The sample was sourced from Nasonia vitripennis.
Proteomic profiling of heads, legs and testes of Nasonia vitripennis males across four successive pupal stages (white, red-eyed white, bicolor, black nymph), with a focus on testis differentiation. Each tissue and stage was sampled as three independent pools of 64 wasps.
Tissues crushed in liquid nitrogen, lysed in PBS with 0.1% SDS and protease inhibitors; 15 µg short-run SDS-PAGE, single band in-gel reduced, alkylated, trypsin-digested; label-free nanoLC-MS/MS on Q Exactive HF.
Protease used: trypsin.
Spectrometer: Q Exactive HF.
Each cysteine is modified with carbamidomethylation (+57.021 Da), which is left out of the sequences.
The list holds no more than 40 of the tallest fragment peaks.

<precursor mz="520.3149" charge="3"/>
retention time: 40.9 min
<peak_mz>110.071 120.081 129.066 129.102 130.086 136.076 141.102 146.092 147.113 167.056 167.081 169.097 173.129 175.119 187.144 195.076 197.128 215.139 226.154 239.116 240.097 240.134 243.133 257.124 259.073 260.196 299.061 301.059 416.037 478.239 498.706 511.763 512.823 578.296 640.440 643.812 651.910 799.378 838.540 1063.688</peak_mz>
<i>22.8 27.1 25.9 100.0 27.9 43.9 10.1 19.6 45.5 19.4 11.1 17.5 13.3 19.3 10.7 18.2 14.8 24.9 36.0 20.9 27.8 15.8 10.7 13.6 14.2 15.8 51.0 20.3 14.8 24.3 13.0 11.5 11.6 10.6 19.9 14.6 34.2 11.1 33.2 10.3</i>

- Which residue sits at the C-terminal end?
  Lysine, i.e. K.

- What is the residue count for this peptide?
  It contains 15 residues.

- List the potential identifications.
  QQPAAPKPTPVAILK
Confidence: near certain

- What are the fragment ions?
  129.102 is y(1)-18, 130.086 is y(1)-17, 147.113 is y(1), 187.144 is y(3)(2+), 239.116 is b(2)-18, 240.097 is b(2)-17, 240.134 is int. PAA, 257.124 is b(2), 260.196 is y(2), 478.239 is b(5)-18, 640.440 is y(6), 651.910 is y(13)(2+), 838.540 is y(8), 1063.688 is y(10)

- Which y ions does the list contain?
  y1, y2, y3, y6, y8, y10 and y13.